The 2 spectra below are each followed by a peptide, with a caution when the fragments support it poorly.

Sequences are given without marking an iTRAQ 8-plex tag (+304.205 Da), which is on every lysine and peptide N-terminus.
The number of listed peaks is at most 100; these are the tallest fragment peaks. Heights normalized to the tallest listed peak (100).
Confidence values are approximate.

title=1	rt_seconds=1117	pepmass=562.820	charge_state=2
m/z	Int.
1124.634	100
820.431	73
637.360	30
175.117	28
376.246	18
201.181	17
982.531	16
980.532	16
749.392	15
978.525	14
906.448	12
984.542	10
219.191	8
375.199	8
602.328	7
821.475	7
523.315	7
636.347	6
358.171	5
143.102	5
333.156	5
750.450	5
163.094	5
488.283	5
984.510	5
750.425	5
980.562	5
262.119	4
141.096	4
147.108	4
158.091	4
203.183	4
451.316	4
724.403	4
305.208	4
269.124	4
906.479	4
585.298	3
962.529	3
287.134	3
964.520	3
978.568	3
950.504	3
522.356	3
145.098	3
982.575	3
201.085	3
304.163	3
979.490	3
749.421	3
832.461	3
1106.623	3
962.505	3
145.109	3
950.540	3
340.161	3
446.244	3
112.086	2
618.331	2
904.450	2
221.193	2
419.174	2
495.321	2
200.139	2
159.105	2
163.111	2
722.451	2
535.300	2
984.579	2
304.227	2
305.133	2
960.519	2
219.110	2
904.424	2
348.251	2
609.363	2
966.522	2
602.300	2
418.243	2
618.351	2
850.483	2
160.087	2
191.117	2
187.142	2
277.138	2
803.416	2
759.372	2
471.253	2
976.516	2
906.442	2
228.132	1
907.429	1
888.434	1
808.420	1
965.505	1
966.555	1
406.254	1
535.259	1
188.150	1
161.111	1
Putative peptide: AFNIAER (prob. 0.50); alternatively AFNLAER (prob. 0.50)
Mass alone cannot separate the I and L versions.
Fragment matches for the first candidate: {"imm. R-NH3": 112.086, "y1-NH3": 158.091, "y1": 175.117, "y2-NH3": 287.134, "y2": 304.163, "a1": 348.251, "y3-NH3": 358.171, "y3": 375.199, "b1": 376.246, "y4-NH3": 471.253, "y4": 488.283, "a2": 495.321, "b2": 523.315, "y5-NH3": 585.298, "y5": 602.328, "a3": 609.363, "b3": 637.360, "a4": 722.451, "y6": 749.392, "b4": 750.450, "b5": 821.475, "b6": 950.540, "p": 1124.634}

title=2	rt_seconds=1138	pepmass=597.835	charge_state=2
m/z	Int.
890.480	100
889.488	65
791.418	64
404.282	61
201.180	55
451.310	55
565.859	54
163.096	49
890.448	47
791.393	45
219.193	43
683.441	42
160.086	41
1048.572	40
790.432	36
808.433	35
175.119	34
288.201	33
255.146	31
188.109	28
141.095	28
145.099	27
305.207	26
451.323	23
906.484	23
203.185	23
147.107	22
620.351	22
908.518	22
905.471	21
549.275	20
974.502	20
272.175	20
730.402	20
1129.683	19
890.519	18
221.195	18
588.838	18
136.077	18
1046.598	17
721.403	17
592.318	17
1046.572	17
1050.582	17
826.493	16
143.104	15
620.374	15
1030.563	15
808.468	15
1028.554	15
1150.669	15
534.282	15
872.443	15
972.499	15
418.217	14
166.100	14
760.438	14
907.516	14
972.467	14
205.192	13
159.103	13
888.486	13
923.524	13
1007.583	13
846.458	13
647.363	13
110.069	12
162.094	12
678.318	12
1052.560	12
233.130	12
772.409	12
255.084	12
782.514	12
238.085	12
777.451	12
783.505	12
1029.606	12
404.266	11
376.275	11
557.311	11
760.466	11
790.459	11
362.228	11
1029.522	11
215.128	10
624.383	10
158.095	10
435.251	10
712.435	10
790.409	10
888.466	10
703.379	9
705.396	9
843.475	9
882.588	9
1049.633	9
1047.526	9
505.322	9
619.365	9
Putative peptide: VLENYPR (prob. 0.55); alternatively VIENYPR (prob. 0.35)
Mass alone cannot separate the I and L versions.
Fragment matches for the first candidate: {"imm. Y": 136.077, "y1-NH3": 158.095, "y1": 175.119, "y2-NH3": 255.146, "y2": 272.175, "b1": 404.282, "y4": 549.275, "p-H2O++": 588.838, "y5": 678.318, "b4": 760.438, "y6": 791.393, "b5-NH3": 906.484, "b5": 923.524}

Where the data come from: Sample species: Thermococcus eurythermalis. Quantitative proteomics of the hyperthermophilic, piezophilic archaeon Thermococcus eurythermalis A501 under extreme stresses, here high hydrostatic pressure. Cells grown at 40 MPa (at 85°C and 95°C) were compared with the optimal condition (85°C, pH 7, 2.3% NaCl, 10 MPa), using quadruplicate cultures and 8-plex iTRAQ labelling. Peptides were produced with trypsin as the protease. Acquisition was done on TripleTOF 5600.